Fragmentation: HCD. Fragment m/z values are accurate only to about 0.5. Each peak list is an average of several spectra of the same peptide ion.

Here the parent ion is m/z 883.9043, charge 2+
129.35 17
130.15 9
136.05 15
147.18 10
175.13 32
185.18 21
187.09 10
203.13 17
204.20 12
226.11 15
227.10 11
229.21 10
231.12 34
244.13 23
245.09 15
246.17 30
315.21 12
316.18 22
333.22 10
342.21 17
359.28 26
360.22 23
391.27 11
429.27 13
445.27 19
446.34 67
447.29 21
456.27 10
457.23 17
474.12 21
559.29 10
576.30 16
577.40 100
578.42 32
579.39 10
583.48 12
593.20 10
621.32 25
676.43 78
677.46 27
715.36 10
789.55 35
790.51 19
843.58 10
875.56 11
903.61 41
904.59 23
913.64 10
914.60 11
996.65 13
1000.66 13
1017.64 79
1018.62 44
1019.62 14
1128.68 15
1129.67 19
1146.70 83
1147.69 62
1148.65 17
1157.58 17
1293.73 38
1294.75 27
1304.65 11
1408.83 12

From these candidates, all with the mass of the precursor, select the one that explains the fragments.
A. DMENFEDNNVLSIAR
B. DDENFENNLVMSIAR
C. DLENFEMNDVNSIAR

B fits best. Compare the matched b and y ions: 6 for A, 16 for B and 8 for C.

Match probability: 99%
Peaks accounted for:
- 175.13: y1
- 203.13: a2
- 229.21: y2-NH3
- 231.12: b2
- 246.17: y2
- 342.21: b3-H2O or y3-NH3
- 359.28: y3
- 360.22: b3
- 429.27: y4-NH3
- 446.34: y4
- 447.29: y4 isotope
- 456.27: b4-H2O
- 457.23: b4-NH3
- 474.12: b4
- 559.29: y5-H2O
- 577.40: y5
- 578.42: y5 isotope
- 593.20: a5
- 621.32: b5
- 676.43: y6
- 677.46: y6 isotope
- 789.55: y7
- 790.51: y7 isotope
- 903.61: y8
- 904.59: y8 isotope
- 1017.64: y9
- 1018.62: y9 isotope
- 1128.68: y10-H2O
- 1129.67: y10-NH3
- 1146.70: y10
- 1147.69: y10 isotope
- 1293.73: y11
- 1294.75: y11 isotope
- 1304.65: b11-NH3